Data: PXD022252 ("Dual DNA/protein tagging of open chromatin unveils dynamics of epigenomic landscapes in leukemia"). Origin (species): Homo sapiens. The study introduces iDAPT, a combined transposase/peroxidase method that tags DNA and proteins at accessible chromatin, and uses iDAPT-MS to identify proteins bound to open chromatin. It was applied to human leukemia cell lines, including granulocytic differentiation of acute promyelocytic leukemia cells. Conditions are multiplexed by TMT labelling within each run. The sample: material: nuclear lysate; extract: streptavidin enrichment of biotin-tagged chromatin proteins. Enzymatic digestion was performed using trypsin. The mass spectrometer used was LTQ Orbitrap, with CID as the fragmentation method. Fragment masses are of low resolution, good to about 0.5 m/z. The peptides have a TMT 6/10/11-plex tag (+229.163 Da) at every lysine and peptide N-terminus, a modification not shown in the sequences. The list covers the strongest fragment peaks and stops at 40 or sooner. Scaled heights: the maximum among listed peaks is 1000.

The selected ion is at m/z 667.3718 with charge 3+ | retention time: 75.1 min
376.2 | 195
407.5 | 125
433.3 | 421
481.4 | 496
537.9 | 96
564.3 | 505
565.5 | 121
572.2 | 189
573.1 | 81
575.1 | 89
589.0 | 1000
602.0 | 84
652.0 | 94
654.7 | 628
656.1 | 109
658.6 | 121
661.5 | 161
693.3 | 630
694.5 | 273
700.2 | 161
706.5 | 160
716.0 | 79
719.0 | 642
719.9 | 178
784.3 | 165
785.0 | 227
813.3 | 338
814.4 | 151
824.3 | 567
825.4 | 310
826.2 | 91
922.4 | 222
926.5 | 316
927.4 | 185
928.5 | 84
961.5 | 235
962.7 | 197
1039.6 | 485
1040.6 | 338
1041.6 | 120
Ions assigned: 376.2 (y1), 433.3 (y2), 564.3 (y3), 693.3 (y4), 824.3 (y5), 961.5 (y6), 481.4 (y6²⁺), 537.9 (y7²⁺), 572.2 (b3), 700.2 (b4), 926.5 (b6), 1039.6 (b7), 589.0 (b8²⁺), 654.7 (b9²⁺), 719.0 (b10²⁺), 784.3 (b11²⁺), 813.3 (b12²⁺ or b5), 661.5 (precursor-H2O³⁺), 573.1 (b3 isotope), 694.5 (y4 isotope), 825.4 (y5 isotope), 927.4 (b6 isotope), 1040.6 (b7 isotope)
Suggested sequence: NIDQLLIHMEMGK 0.99
PTMs: only the fixed ones | Chemical formula: C82[13C]8H152N20[15N]2O24S2 | Cleavages seen: 9 of 12 | Organism: Homo sapiens | Precursor neutral mass: 1999.094 Da